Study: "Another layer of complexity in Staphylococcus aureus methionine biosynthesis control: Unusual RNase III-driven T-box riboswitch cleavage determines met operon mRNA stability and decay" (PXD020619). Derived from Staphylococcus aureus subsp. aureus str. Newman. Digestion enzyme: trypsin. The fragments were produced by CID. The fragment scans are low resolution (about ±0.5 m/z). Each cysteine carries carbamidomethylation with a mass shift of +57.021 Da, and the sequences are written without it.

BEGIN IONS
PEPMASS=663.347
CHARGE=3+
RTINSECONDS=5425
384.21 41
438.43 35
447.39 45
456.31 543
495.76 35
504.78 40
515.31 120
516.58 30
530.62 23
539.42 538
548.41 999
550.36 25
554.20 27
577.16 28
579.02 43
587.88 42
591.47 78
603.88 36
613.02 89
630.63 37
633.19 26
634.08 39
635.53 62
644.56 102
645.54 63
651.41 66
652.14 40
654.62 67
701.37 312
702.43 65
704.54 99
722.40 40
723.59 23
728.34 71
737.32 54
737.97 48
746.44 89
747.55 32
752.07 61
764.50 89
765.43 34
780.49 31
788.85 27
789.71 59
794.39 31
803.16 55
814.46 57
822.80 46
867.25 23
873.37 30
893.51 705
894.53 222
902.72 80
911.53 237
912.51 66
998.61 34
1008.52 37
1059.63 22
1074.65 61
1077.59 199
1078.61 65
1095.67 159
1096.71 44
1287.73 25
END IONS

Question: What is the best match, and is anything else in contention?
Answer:
- VVHDVTIEPSPIWMQAR[Label:13C(6)15N(4)] (confidence 99%)

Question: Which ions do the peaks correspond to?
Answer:
- y9(2+), 548.41
- b8 or y7-H2O, 893.51
- y7(2+), 456.31
- b10(2+), 539.42
- y5, 701.37
- y7, 911.53
- b10, 1077.59
- y9, 1095.67
- y4, 515.31
- b12(2+), 644.56
- b7, 764.50
- y10(2+), 613.02
- b7-H2O, 746.44
- b16(2+), 902.72
- y7+i, 912.51
- b6, 651.41
- y5+i, 702.43
- y6, 814.46
- y9+i, 1096.71
- b11(2+), 587.88
- y3, 384.21
- b9(2+), 495.76
- b7+i, 765.43
- y8, 998.61
- b7-H2O+i, 747.55
- b12, 1287.73
- b5, 550.36
- b10-H2O, 1059.63

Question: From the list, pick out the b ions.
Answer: b5, b6, b7, b9, b10, b11, b12 and b16.

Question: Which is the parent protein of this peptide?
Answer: Phenylalanine--tRNA ligase beta subunit (pheT, Q9AGR3), residues 228 to 244 (other genes whose proteins hold it: 3).

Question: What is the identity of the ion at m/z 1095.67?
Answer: m/z 1095.67 = y9; the last 9 residues (PSPIWMQAR), charge 1+.

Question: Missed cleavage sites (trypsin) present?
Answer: No.